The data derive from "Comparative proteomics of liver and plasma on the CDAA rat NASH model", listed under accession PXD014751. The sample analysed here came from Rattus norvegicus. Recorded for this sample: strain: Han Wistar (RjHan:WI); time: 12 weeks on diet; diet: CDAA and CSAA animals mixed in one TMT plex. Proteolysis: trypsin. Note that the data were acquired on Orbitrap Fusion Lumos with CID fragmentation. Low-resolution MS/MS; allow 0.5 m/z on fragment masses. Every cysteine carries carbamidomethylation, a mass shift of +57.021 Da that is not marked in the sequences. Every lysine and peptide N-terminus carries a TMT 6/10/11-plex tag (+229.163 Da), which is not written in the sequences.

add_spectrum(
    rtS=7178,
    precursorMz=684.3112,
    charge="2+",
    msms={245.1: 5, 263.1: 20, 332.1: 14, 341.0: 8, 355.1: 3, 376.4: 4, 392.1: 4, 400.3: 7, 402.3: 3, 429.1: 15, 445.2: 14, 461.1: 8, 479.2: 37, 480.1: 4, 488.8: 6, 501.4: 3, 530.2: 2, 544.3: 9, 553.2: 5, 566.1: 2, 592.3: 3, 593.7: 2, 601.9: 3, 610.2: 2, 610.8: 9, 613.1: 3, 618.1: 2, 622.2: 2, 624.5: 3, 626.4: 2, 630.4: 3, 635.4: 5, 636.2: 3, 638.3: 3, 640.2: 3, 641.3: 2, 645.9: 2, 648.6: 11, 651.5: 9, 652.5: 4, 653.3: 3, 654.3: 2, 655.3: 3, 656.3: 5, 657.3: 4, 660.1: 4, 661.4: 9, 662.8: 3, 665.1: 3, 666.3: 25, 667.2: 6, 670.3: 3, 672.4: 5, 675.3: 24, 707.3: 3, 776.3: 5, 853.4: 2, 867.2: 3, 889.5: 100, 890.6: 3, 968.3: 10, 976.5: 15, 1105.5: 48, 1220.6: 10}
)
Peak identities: y2-H2O 245.1, y2 263.1, y3 392.1, b2 400.3, y4-H2O 461.1, y4 479.2, y4 iso1 480.1, b3 501.4, y5 592.3, b4 661.4, precursor-H2O^2 675.3, y6 707.3, b5 776.3, b6 889.5, b6 iso1 890.6, y8 968.3, b7 976.5, b8 1105.5, b9 1220.6
ID: AVTCDISEDE, probability 99%
Modified residues: only the fixed ones | Chemical formula: C52[13C]4H91N12[15N]O24S | Calculated mass: 1366.6125 Da | Precursor error: -3.4 ppm | Matched intensity: 58% | Bonds covered: 8 of 9 | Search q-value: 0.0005 | From protein: Choline-phosphate cytidylyltransferase A (Pcyt1a, P19836) | Location: 356-365 | Order not shown by the fragments: A1-V2